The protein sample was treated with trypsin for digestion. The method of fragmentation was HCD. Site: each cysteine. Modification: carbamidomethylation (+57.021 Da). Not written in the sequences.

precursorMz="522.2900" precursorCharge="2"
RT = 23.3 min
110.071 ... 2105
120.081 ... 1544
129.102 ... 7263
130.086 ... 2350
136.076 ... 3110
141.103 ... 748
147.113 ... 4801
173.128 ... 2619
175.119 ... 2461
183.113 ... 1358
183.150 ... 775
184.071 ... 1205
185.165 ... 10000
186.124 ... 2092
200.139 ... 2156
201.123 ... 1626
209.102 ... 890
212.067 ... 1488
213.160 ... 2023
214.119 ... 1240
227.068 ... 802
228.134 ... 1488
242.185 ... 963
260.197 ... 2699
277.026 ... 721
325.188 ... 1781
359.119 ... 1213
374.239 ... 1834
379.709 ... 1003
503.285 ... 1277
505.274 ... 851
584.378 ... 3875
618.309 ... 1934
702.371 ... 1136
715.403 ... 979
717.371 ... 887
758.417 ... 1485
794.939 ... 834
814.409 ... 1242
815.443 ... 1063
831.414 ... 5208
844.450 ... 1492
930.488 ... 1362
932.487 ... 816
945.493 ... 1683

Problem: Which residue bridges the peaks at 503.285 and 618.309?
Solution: The two peaks differ by 115.024; this matches aspartate (D), residue mass 115.027.

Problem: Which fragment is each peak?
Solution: y(1) +K 147.11, y(2) +I 260.20, y(4) +QD 503.29, y(5) +D 618.31, y(6) +V 717.37, y(7) +N 831.41, y(8) +V 930.49, b(2) +IV 213.16, y(1)-H2O 129.10, y(1)-NH3 130.09, y(2)-H2O 242.19, a(2) 185.17, internal DQD 359.12

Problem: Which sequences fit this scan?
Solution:
  IVNVDQDIK [99%]

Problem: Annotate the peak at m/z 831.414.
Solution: Assignment for m/z 831.414: y(7), i.e. the last 7 residues (NVDQDIK), charge 1+.